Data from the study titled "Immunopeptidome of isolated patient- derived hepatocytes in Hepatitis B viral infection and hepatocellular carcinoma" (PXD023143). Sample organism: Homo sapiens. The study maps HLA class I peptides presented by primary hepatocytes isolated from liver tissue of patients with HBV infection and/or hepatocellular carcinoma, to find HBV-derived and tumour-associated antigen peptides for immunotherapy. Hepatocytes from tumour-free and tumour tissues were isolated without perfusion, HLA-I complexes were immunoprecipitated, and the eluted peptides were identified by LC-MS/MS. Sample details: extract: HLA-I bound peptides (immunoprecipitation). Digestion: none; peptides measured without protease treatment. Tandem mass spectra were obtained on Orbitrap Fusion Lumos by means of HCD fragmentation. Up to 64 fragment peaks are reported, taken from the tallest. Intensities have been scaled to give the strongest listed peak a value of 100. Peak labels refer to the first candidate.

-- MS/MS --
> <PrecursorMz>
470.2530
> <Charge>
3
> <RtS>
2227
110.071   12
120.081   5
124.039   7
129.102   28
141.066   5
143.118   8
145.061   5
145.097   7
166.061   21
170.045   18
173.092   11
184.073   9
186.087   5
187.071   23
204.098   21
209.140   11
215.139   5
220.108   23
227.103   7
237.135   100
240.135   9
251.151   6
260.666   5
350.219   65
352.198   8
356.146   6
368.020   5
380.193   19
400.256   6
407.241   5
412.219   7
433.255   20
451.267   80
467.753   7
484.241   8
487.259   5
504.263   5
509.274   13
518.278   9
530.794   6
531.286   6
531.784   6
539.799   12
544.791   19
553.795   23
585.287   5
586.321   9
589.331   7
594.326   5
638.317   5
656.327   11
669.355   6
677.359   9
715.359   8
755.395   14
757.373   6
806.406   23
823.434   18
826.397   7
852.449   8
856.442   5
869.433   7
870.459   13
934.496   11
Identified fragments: 204.098 y2 +NA | 237.135 b2 +VH | 350.219 b3 +L | 451.267 b4 +T | 677.359 b6 +PE | 806.406 b7 +E | 934.496 b8 +K | 467.753 b8^2 | 518.278 b9^2 +T | 553.795 b10^2 +A | 186.087 y2-18 | 187.071 y2-17 | 586.321 y6-17 | 715.359 y7-17 | 433.255 b4-18 | 509.274 b9-18^2 | 544.791 b10-18^2 | 594.326 b11-18^2 | 209.140 a2 | 145.097 TA-28 internal | 173.092 TA internal | 215.139 LT internal | 227.103 PE internal | 251.151 HL internal | 352.198 HLT internal | 356.146 PEE internal | 400.256 KTAV internal | 484.241 PEEK internal | 585.287 PEEKT internal | 656.327 PEEKTA internal | 110.071 immonium H
Best hit: VHLTPEEKTAVNA
P(correct): 99%
Modified residues: none; Calculated mass: 1407.7358 Da; Mass error: +1.0 ppm; Matched intensity: 64%; Taxon: Homo sapiens; Precursor neutral mass: 1407.737 Da; Residues the ladder does not order: V1-H2, P5-E6, N12-A13